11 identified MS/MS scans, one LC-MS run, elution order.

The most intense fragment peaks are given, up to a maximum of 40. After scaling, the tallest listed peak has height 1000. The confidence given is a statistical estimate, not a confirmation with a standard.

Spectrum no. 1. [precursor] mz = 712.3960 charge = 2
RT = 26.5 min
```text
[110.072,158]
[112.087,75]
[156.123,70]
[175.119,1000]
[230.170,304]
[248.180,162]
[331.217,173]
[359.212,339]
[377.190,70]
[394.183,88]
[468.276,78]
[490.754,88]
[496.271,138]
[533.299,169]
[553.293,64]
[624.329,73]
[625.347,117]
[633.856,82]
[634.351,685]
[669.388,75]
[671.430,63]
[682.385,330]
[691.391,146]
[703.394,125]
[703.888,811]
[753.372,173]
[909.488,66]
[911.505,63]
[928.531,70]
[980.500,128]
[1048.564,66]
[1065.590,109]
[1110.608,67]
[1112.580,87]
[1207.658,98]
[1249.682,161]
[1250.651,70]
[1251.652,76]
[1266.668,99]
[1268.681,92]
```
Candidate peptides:
* (tmt)-EHGAELNLRR (0.99)
Modified residues: a TMT 6/10/11-plex tag on the N-terminus | Order not fixed by the main ion series: L6-N7
Marked peaks: 110.072 is imm(H), 112.087 is imm(R-NH3), 175.119 is y1, 230.170 is cleaved tag, 331.217 is y2, 359.212 is b1, 377.190 is b5²⁺, 468.276 is a2, 490.754 is b7²⁺, 496.271 is b2, 533.299 is y9²⁺, 553.293 is b3, 624.329 is b4, 625.347 is b9²⁺, 671.430 is y5, 703.394 is parent-H2O²⁺, 703.888 is parent-NH3²⁺, 753.372 is b5, 911.505 is y8-NH3, 928.531 is y8, 980.500 is b7, 1048.564 is y9-NH3, 1065.590 is y9, 1249.682 is b9

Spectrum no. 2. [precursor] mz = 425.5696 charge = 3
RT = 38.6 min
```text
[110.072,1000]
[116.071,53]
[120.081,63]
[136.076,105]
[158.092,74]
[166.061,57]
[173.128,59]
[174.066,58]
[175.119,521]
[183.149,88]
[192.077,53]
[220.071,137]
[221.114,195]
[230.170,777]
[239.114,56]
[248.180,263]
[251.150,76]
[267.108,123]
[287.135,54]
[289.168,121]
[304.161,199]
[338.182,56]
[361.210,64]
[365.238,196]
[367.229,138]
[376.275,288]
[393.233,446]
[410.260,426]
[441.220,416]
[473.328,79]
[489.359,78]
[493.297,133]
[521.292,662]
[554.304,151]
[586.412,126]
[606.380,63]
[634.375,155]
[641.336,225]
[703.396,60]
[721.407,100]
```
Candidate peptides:
* (tmt)-YQLSIHER (0.99)
Modified residues: a TMT 6/10/11-plex tag on the N-terminus | Order not fixed by the main ion series: none
Marked peaks: 110.072 is imm(H), 136.076 is imm(Y), 158.092 is y1-NH3, 175.119 is y1, 221.114 is y3²⁺, 230.170 is cleaved tag, 239.114 is int. HE-CO, 251.150 is int. IH, 267.108 is int. HE, 287.135 is y2-NH3, 304.161 is y2, 338.182 is int. SIH, 365.238 is a1, 393.233 is b1, 441.220 is y3, 493.297 is a2, 521.292 is b2, 554.304 is y4, 606.380 is a3, 634.375 is b3, 641.336 is y5, 703.396 is b4-H2O, 721.407 is b4

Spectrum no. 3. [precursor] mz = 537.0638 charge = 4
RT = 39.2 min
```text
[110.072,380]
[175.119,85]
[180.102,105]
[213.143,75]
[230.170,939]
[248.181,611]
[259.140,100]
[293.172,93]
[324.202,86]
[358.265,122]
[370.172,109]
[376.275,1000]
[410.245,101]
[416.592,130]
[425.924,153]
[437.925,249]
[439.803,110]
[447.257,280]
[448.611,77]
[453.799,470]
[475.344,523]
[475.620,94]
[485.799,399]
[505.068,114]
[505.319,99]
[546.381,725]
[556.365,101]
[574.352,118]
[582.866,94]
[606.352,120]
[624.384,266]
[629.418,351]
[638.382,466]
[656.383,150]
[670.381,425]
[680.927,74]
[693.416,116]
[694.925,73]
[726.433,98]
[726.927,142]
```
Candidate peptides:
* (tmt)-M(ox)VHK(tmt)PSGQIM(ox)AVK(tmt) (0.99)
Modified residues: a TMT 6/10/11-plex tag on the N-terminus, oxidation on M1, a TMT 6/10/11-plex tag on K4, oxidation on M10 and a TMT 6/10/11-plex tag on K13 | Order not fixed by the main ion series: M1-K4, P5-G7
Marked peaks: 110.072 is imm(H), 230.170 is cleaved tag, 324.202 is b4³⁺, 358.265 is y1-H2O, 370.172 is int. PSGQ, 376.275 is y1, 447.257 is b8³⁺, 475.344 is y2, 485.799 is b4²⁺, 546.381 is y3, 606.352 is b7²⁺, 629.418 is y4-CH4SO, 670.381 is b8²⁺, 693.416 is y4, 726.927 is b9²⁺

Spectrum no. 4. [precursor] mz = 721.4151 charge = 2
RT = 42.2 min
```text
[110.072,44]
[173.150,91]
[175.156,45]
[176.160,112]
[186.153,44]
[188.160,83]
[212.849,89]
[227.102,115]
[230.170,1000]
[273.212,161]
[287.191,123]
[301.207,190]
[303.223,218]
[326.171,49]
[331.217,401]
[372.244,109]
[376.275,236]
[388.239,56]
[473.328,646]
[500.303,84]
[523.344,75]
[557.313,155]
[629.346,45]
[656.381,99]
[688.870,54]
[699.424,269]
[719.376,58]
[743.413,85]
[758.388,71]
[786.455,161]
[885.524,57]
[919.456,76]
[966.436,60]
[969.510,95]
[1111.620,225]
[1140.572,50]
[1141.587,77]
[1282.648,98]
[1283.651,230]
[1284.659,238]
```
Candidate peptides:
* (tmt)-TPEVSPEPK(tmt) (0.99)
Modified residues: a TMT 6/10/11-plex tag on the N-terminus and a TMT 6/10/11-plex tag on K9 | Order not fixed by the main ion series: P2-E3, P6-E7
Marked peaks: 227.102 is int. PE, 230.170 is cleaved tag, 303.223 is a1, 326.171 is int. PEV, 331.217 is b1, 376.275 is y1, 473.328 is y2, 557.313 is b3, 656.381 is b4, 699.424 is y4, 743.413 is b5, 786.455 is y5, 885.524 is y6, 969.510 is b7, 1111.620 is y8

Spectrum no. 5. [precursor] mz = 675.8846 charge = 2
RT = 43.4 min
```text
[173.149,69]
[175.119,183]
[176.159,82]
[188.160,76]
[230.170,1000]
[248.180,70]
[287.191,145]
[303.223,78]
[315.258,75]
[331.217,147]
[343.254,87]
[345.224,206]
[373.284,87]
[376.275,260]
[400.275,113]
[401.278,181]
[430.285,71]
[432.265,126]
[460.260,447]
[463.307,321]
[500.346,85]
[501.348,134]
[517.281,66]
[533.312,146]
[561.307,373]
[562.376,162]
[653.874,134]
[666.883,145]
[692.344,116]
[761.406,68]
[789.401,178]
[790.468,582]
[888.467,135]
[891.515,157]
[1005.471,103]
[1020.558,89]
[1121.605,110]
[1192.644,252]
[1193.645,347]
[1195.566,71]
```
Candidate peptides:
* (tmt)-TETPMVSK(tmt) (0.99)
Modified residues: a TMT 6/10/11-plex tag on the N-terminus and a TMT 6/10/11-plex tag on K8 | Order not fixed by the main ion series: P4-M5
Marked peaks: 230.170 is cleaved tag, 303.223 is a1, 331.217 is b1, 376.275 is y1, 432.265 is a2, 460.260 is b2, 463.307 is y2, 533.312 is a3, 561.307 is b3, 562.376 is y3, 666.883 is parent-H2O²⁺, 761.406 is a5, 789.401 is b5, 790.468 is y5, 888.467 is b6, 891.515 is y6, 1020.558 is y7

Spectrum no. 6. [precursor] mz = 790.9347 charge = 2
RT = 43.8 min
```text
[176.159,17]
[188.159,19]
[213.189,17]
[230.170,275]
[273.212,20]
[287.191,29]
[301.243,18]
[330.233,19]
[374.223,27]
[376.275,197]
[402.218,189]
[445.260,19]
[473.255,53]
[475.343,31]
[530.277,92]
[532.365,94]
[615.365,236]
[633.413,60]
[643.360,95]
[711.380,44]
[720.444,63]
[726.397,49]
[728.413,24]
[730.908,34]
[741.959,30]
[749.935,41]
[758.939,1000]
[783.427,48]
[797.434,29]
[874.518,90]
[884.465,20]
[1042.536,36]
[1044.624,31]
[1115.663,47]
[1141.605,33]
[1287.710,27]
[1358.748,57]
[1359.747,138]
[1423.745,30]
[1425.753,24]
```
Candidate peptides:
* (tmt)-GDAGIM(ox)ASTGVK(tmt) (0.99)
Modified residues: a TMT 6/10/11-plex tag on the N-terminus, oxidation on M6 and a TMT 6/10/11-plex tag on K12 | Order not fixed by the main ion series: M6-A7
Marked peaks: 230.170 is cleaved tag, 287.191 is b1, 374.223 is a2, 376.275 is y1, 402.218 is b2, 445.260 is a3, 473.255 is b3, 475.343 is y2, 530.277 is b4, 532.365 is y3, 615.365 is a5, 633.413 is y4, 643.360 is b5, 720.444 is y5, 726.397 is b6-CH4SO, 758.939 is parent-CH4SO²⁺, 797.434 is b7-CH4SO, 874.518 is y7-CH4SO, 884.465 is b8-CH4SO, 1042.536 is b10-CH4SO, 1044.624 is y9-CH4SO, 1115.663 is y10-CH4SO, 1141.605 is b11-CH4SO

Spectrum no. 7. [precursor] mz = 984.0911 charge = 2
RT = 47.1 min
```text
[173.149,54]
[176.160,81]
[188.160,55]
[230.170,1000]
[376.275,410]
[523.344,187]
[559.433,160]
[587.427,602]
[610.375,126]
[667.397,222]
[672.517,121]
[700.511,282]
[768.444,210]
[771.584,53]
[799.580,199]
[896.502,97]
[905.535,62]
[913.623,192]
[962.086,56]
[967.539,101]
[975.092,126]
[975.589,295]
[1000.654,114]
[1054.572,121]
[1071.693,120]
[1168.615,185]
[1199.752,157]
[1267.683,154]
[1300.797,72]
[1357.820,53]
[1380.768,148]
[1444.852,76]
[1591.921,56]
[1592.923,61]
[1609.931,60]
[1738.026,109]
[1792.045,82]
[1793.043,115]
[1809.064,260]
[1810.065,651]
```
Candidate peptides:
* (tmt)-K(tmt)IVNSAQTGSFK(tmt) (0.99)
Modified residues: a TMT 6/10/11-plex tag on the N-terminus, a TMT 6/10/11-plex tag on K1 and a TMT 6/10/11-plex tag on K12 | Order not fixed by the main ion series: none
Marked peaks: 230.170 is cleaved tag, 376.275 is y1, 523.344 is y2, 559.433 is a1, 587.427 is b1, 610.375 is y3, 667.397 is y4, 672.517 is a2, 700.511 is b2, 768.444 is y5, 771.584 is a3, 799.580 is b3, 896.502 is y6, 913.623 is b4, 967.539 is y7, 975.092 is parent-H2O²⁺, 975.589 is parent-NH3²⁺, 1000.654 is b5, 1054.572 is y8, 1071.693 is b6, 1168.615 is y9, 1199.752 is b7, 1267.683 is y10, 1300.797 is b8, 1357.820 is b9, 1380.768 is y11, 1444.852 is b10, 1591.921 is b11, 1592.923 is b11+i

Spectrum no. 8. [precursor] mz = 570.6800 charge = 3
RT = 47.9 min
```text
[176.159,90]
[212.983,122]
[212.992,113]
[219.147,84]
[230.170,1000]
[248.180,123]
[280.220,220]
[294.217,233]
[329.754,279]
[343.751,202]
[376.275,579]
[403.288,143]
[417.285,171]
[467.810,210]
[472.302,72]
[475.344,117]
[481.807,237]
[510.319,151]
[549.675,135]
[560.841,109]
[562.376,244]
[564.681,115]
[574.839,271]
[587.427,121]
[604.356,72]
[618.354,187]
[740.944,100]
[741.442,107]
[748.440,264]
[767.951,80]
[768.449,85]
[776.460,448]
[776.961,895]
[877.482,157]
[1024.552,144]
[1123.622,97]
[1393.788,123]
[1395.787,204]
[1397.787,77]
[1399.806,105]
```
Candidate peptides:
* (tmt)-K(tmt)VFEGESVK(tmt) (0.99)
Modified residues: a TMT 6/10/11-plex tag on the N-terminus, a TMT 6/10/11-plex tag on K1 and a TMT 6/10/11-plex tag on K9 | Order not fixed by the main ion series: none
Marked peaks: 230.170 is cleaved tag, 294.217 is b1²⁺, 343.751 is b2²⁺, 376.275 is y1, 417.285 is b3²⁺, 475.344 is y2, 481.807 is b4²⁺, 510.319 is b5²⁺, 562.376 is y3, 564.681 is parent-H2O³⁺, 574.839 is b6²⁺, 587.427 is b1, 618.354 is b7²⁺, 748.440 is y5, 877.482 is y6, 1024.552 is y7, 1123.622 is y8

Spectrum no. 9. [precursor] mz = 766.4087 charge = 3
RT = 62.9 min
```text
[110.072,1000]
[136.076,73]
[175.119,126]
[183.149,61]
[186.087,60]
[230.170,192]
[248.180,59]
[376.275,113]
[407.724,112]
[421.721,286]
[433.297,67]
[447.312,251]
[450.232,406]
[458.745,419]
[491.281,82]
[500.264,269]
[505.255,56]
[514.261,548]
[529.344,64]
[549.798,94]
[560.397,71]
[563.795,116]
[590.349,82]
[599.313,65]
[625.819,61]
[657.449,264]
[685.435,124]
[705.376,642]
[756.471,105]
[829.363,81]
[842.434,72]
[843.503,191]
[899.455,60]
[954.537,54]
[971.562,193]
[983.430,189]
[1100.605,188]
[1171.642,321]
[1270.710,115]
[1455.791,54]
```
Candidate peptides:
* (tmt)-GFGVDHGQVAEQSAGVLQLR (0.99)
Modified residues: a TMT 6/10/11-plex tag on the N-terminus | Order not fixed by the main ion series: G1-G3, G15-V16, L17-L19
Marked peaks: 110.072 is imm(H), 175.119 is y1, 186.087 is int. GQ, 230.170 is cleaved tag, 421.721 is b6²⁺, 450.232 is b7²⁺, 491.281 is b3, 505.255 is b8-H2O²⁺, 514.261 is b8²⁺, 529.344 is y4, 563.795 is b9²⁺, 590.349 is b4, 599.313 is b10²⁺, 685.435 is y6, 705.376 is b5, 756.471 is y7, 842.434 is b6, 843.503 is y8, 899.455 is b7, 954.537 is y9-NH3, 971.562 is y9, 1100.605 is y10, 1171.642 is y11, 1270.710 is y12, 1455.791 is y14

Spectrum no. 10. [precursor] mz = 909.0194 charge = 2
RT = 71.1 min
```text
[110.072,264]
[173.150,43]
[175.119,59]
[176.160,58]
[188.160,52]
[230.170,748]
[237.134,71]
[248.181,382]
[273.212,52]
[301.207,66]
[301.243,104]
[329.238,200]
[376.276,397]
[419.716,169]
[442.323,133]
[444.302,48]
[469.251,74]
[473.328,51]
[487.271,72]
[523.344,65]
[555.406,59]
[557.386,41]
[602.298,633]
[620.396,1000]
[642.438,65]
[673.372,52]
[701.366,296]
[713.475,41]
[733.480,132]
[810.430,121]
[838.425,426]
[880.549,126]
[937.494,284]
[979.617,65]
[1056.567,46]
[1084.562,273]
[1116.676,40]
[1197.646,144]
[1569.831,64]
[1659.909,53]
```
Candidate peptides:
* (tmt)-AGEDVHVFIPFK(tmt) (0.99)
Modified residues: a TMT 6/10/11-plex tag on the N-terminus and a TMT 6/10/11-plex tag on K12 | Order not fixed by the main ion series: G2-E3
Marked peaks: 110.072 is imm(H), 230.170 is cleaved tag, 237.134 is int. VH, 273.212 is a1, 301.207 is b1, 376.276 is y1, 419.716 is b6²⁺, 469.251 is b7²⁺, 487.271 is b3, 523.344 is y2, 602.298 is b4, 620.396 is y3, 673.372 is a5, 701.366 is b5, 733.480 is y4, 810.430 is a6, 838.425 is b6, 880.549 is y5, 937.494 is b7, 979.617 is y6, 1056.567 is a8, 1084.562 is b8, 1116.676 is y7, 1197.646 is b9

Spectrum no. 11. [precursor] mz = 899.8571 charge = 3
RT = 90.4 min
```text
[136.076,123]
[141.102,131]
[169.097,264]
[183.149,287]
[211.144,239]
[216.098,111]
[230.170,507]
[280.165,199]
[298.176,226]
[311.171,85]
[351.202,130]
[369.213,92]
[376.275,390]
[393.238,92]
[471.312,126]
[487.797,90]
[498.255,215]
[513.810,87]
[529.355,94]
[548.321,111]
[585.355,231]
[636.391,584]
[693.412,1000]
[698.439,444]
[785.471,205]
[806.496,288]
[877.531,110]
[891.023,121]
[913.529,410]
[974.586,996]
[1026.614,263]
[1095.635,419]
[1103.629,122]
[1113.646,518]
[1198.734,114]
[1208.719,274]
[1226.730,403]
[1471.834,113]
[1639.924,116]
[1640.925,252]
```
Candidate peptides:
* (tmt)-LQGGLSQLSLPLSAEPALGPYK(tmt) (0.99)
Modified residues: a TMT 6/10/11-plex tag on the N-terminus and a TMT 6/10/11-plex tag on K22 | Order not fixed by the main ion series: L1-Q2, P11-A14, P20-Y21
Marked peaks: 136.076 is imm(Y), 141.102 is int. PA-CO, 169.097 is int. PA, 183.149 is int. LP-CO, 211.144 is int. LP, 216.098 is int. SQ, 230.170 is cleaved tag, 280.165 is int. SLP-H2O, 298.176 is int. SLP, 369.213 is int. PLSA, 376.275 is y1, 471.312 is b2, 487.797 is y7²⁺, 498.255 is int. PLSAE, 585.355 is b4, 636.391 is y3, 693.412 is y4, 698.439 is b5, 785.471 is b6, 806.496 is y5, 877.531 is y6, 913.529 is b7, 974.586 is y7, 1026.614 is b8, 1095.635 is b9-H2O, 1103.629 is y8, 1113.646 is b9, 1198.734 is a10, 1208.719 is b10-H2O, 1226.730 is b10, 1471.834 is y12

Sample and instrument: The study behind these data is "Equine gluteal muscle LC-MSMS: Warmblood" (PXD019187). The sample was taken from Equus caballus. The study asks which molecular changes drive myofibrillar myopathy (MFM) in Warmblood horses. Gluteus medius biopsies from 5 MFM and 4 control Warmblood horses were profiled by TMT10 quantitative proteomics alongside a separate mRNA-seq dataset. Sample conditions: strain: Warmblood; material: gluteus medius muscle; mixed groups: myofibrillar myopathy and control horses in one TMT10 set; extract: RIPA buffer protein extract, tryptic peptides. The sample was digested using trypsin. Instrument for these spectra: Q Exactive HF.